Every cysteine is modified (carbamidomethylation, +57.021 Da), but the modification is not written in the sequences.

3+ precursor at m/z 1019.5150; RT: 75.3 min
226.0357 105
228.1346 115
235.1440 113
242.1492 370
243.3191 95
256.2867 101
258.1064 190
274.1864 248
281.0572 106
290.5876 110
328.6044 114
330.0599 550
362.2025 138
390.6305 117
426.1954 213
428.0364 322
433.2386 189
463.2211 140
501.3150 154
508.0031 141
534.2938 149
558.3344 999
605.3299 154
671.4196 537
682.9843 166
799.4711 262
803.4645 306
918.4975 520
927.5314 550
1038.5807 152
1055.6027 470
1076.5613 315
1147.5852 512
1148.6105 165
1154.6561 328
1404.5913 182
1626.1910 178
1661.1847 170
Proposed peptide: LQAAYDGWHVVDLQEAIASADVVATATGGK
Confidence in the match: high
Mods: none | Chemical formula: C135H210N36O45 | Calculated mass: 3055.5251 Da | Precursor mass error: -0.6 ppm | Bond coverage: 9 of 29 | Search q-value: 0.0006
Ions assigned:
- 242.1492: b2
- 362.2025: y4
- 433.2386: y5
- 534.2938: y6
- 605.3299: y7
- 803.4645: y9
- 918.4975: y10
- 1076.5613: y12
- 1147.5852: y13

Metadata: Runs appear to be phosphoproteomic analyses (HAMMOC phosphopeptide enrichment) of Klebsiella pneumoniae and a magA-related sample. Proteolytic enzyme: trypsin.